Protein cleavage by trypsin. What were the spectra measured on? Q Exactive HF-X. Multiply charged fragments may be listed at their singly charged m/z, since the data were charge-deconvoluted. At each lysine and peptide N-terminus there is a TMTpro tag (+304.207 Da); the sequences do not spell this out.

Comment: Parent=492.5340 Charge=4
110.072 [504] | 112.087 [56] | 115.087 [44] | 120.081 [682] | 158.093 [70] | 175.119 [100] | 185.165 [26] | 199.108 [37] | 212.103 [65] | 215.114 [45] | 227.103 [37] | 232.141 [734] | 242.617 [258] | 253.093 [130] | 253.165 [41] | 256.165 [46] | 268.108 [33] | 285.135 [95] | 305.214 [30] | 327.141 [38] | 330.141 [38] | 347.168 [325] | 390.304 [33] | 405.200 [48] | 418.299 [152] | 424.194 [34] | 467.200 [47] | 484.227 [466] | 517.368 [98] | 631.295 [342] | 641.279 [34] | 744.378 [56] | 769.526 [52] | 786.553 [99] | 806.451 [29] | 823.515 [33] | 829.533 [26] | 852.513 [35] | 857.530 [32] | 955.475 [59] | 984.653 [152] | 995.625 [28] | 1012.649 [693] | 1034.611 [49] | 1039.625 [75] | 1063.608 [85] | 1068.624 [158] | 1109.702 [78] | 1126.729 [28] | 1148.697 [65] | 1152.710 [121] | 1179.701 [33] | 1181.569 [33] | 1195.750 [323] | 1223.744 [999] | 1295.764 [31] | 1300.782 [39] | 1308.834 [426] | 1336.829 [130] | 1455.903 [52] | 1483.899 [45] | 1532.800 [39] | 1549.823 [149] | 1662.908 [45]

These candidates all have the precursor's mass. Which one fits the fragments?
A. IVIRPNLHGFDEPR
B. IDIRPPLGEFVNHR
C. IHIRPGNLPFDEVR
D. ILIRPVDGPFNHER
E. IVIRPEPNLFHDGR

IVIRPEPNLFHDGR, candidate E.

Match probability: 0.99
Annotated peaks: [(110.07, "Imm-H"), (112.09, "Imm-R-NH3"), (120.08, "Imm-F"), (158.09, "y1-NH3"), (175.12, "y1"), (199.11, "int. PE-CO"), (212.10, "int. PN"), (215.11, "y2-NH3"), (227.10, "int. PE"), (232.14, "y2"), (242.62, "y4^2"), (253.09, "int. HD"), (285.14, "int. FH"), (305.21, "tag ion"), (330.14, "y3-NH3"), (347.17, "y3"), (390.30, "a1"), (418.30, "b1"), (467.20, "y4-NH3"), (484.23, "y4"), (517.37, "b2"), (631.30, "y5"), (744.38, "y6"), (769.53, "b4-NH3"), (786.55, "b4"), (955.48, "y8"), (984.65, "a6"), (995.63, "b6-NH3"), (1012.65, "b6"), (1109.70, "b7"), (1181.57, "y10"), (1195.75, "a8"), (1223.74, "b8"), (1308.83, "a9"), (1336.83, "b9"), (1455.90, "a10"), (1483.90, "b10"), (1532.80, "y13-NH3"), (1549.82, "y13")]